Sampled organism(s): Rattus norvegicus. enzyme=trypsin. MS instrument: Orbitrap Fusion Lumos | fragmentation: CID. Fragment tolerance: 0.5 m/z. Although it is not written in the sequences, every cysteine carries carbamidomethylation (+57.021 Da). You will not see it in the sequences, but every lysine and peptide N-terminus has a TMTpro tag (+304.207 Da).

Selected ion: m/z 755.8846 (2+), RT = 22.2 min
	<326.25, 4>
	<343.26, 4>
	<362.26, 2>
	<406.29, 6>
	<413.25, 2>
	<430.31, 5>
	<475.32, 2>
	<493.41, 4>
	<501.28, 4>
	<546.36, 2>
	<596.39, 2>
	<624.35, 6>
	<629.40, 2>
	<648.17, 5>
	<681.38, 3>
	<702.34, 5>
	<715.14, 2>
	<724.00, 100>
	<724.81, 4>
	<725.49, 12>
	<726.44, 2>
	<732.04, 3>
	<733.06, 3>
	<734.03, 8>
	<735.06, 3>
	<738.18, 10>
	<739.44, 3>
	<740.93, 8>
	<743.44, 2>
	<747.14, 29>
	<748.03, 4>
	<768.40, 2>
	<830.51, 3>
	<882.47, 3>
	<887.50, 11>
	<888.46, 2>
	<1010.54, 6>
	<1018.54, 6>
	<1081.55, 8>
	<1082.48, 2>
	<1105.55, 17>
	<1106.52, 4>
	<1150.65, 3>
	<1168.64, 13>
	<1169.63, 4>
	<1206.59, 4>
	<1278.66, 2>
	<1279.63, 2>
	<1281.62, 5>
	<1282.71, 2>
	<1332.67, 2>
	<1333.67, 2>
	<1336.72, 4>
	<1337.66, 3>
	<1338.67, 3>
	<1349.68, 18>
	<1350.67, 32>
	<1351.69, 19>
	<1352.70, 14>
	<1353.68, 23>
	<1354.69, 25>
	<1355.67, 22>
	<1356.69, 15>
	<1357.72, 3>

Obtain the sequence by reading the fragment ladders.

The precursor is at m/z 755.8846, its charge is 2+, and its neutral mass is 1509.755 Da.

y ions read from the C-terminal end; the starting point is water plus a proton (19.018):
y? 343.26: +324.24 = an unassigned stretch
y? 430.31: +87.05 = S
y? 501.28: +70.97 = A
y? 629.40: +128.12 = Q
y? 743.44: +114.04 = N
y? 830.51: +87.07 = S
y? 887.50: +56.99 = G
y? 1018.54: +131.04 = M
y? 1105.55: +87.01 = S
From the end of the y ladder to the whole peptide (MH+): 405.21 = T with the terminal +304.21

Start at 1.007 (a proton) and follow the b series from the N-terminus:
b1 406.29: +405.28 = T with the terminal +304.21
b2 493.41: +87.12 = S
b3 624.35: +130.94 = M
b4 681.38: +57.03 = G
b5 768.40: +87.02 = S
b6 882.47: +114.07 = N
b7 1010.54: +128.07 = Q
b8 1081.55: +71.01 = A
b9 1168.64: +87.09 = S
b11 1336.72: +168.08 = possibly A + P
Whole peptide (MH+, less water) minus the last b ion: 156.03 = R

The steps fix TSMGSNQAS<168.08>R, where a mass stands for residues that they leave open.

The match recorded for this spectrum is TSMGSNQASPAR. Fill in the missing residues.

PA accounts for the 168.08 gap (calc. 168.090).
Total: 1509.753 Da calculated, 1509.755 Da from the precursor.

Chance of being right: 99%
Peak labels: 326.25 y(3)-NH3 | 343.26 y(3) | 406.29 b(1) | 413.25 y(4)-NH3 | 430.31 y(4) | 475.32 b(2)-H2O | 493.41 b(2) | 501.28 y(5) | 596.39 a(3) | 624.35 b(3) | 629.40 y(6) | 681.38 b(4) | 725.49 y(7)-H2O | 743.44 y(7) | 747.14 prec-H2O++ | 768.40 b(5) | 830.51 y(8) | 882.47 b(6) | 887.50 y(9) | 888.46 y(9) iso1 | 1010.54 b(7) | 1018.54 y(10) | 1081.55 b(8) | 1082.48 b(8) iso1 | 1105.55 y(11) | 1106.52 y(11) iso1 | 1150.65 b(9)-H2O | 1168.64 b(9) | 1169.63 b(9) iso1 | 1336.72 b(11) | 1337.66 b(11) iso1